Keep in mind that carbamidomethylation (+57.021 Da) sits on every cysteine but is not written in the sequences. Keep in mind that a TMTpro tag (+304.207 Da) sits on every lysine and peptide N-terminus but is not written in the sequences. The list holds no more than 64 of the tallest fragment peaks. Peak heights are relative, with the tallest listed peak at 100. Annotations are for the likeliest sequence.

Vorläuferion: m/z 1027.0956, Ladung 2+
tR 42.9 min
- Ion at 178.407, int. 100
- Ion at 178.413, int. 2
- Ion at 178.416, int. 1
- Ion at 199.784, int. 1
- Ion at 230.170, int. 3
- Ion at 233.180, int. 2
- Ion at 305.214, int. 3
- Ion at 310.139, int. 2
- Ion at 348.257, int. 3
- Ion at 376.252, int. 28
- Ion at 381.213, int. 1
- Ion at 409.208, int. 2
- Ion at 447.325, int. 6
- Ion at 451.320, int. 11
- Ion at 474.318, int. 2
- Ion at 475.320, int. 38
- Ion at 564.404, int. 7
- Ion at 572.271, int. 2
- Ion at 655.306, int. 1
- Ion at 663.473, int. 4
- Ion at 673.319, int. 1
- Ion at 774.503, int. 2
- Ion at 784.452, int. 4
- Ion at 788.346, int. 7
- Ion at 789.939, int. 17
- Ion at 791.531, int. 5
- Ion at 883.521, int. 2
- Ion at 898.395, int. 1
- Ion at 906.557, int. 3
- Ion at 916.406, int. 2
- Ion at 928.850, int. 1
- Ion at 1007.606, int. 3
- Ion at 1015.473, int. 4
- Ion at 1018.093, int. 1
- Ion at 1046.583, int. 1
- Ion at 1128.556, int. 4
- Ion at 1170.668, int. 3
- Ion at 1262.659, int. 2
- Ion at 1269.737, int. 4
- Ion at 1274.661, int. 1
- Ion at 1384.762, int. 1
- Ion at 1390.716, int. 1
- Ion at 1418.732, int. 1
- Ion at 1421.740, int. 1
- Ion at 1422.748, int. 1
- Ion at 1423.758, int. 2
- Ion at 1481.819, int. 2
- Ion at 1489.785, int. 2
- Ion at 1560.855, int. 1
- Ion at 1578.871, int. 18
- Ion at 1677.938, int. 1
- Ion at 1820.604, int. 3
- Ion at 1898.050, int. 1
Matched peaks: 451.320 y(1)+ | 564.404 y(2)+ | 663.473 y(3)+ | 791.531 y(4)+ | 906.557 y(5)+ | 1007.606 y(6)+ | 1170.668 y(7)+ | 1269.737 y(8)+ | 1384.762 y(9)+ | 1481.819 y(10)+ | 1578.871 y(11)+ | 789.939 y(11)++ | 1677.938 y(12)+ | 376.252 b(1)+ | 475.320 b(2)+ | 784.452 b(5)+ | 883.521 b(6)+ | 1046.583 b(7)+ | 1262.659 b(9)+ | 1390.716 b(10)+ | 1489.785 b(11)+ | 774.503 y(4)-NH3+ | 1560.855 y(11)-H2O+ | 348.257 a(1)+ | 447.325 a(2)+ | 1018.093 prec-H2O++ | 310.139 internal PPD | 409.208 internal VPPD | 572.271 internal PPDVY | 673.319 internal PPDVYT | 305.214 tag ion
Candidates, best first:
1) AVPPDVYTDQVIK	99%
Modified residues: only the fixed ones | Molecular formula: C82[13C]14H155N17[15N]4O27 | Calculated mass: 2052.1752 Da | Mass error: +0.7 ppm | Share of listed intensity explained: 56% | Cleavages seen: 12 of 12 | From protein: Integrator complex subunit 8 (INTS8, Q75QN2) | Protein's organism: Homo sapiens | Precursor neutral mass: 2052.177 Da | Residues the ladder does not order: none

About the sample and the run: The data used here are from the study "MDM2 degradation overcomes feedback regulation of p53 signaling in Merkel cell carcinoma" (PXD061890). The sample analysed here came from Homo sapiens. Cleavage enzyme: trypsin. Spectra were acquired by HCD fragmentation; the instrument was Orbitrap Fusion Lumos.